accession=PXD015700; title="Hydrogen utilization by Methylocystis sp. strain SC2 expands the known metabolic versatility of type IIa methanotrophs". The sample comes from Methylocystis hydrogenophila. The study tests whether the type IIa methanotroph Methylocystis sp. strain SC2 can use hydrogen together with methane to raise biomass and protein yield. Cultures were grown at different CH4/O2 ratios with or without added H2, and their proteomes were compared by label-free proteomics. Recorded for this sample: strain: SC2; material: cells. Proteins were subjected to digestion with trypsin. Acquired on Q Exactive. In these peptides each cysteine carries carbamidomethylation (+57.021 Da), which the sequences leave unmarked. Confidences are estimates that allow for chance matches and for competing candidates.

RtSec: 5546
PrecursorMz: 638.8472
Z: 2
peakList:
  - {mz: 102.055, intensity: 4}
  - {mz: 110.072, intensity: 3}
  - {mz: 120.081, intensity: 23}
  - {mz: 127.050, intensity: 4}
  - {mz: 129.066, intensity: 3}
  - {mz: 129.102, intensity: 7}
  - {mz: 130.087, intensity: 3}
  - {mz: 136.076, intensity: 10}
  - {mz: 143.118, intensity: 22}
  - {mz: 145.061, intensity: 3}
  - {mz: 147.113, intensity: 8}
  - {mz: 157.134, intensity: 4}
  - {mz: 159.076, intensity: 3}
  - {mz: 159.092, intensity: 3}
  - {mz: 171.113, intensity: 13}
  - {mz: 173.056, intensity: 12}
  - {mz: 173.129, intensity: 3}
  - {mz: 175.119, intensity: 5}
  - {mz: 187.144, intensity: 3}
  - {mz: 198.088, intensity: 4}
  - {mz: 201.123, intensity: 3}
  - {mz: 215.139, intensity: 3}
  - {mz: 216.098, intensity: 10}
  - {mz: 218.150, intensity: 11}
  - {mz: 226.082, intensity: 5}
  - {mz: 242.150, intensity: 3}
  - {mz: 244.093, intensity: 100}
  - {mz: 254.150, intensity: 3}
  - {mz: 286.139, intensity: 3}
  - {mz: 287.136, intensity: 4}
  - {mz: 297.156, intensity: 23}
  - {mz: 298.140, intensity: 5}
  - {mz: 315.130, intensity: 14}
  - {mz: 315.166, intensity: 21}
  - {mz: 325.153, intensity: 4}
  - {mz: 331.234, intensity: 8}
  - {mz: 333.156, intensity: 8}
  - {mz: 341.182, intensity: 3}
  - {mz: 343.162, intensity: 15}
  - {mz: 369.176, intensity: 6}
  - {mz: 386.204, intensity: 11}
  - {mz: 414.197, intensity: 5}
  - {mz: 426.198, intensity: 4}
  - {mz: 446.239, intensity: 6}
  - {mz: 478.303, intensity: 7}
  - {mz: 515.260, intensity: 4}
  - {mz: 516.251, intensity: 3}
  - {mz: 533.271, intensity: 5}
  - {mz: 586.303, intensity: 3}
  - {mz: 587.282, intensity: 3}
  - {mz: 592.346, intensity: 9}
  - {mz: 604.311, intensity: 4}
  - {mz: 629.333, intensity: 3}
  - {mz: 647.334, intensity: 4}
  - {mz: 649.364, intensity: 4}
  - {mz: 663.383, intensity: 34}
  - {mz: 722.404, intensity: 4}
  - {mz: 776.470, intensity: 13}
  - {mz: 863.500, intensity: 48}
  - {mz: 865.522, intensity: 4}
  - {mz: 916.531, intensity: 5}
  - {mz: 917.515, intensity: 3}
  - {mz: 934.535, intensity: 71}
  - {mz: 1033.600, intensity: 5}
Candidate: GDAVASIANFLAK (0.99)
Monoisotopic mass: 1275.6823 Da | Cleavages seen: 11 of 12 | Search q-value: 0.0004 | Observed mass: 1275.680 Da
Fragment assignments: y1 +K at 147.113, y2 +A at 218.150, y3 +L at 331.234, y4 +F at 478.303, y5 +N at 592.346, y6 +A at 663.383, y7 +I at 776.470, y8 +S at 863.500, y9 +A at 934.535, y10 +V at 1033.600, b2 +GD at 173.056, b3 +A at 244.093, b4 +V at 343.162, b5 +A at 414.197, y1-H2O at 129.102, y1-NH3 at 130.087, y2-NH3 at 201.123, y9-H2O at 916.531, y9-NH3 at 917.515, b3-H2O at 226.082, b4-H2O at 325.153, a2 at 145.061, a3 at 216.098, a4 at 315.166, a5 at 386.204, int. AV-CO at 143.118, int. AS at 159.076, int. AV at 171.113, int. AVA at 242.150, int. DAV at 286.139, int. ANF at 333.156, int. IANF at 446.239, imm. F at 120.081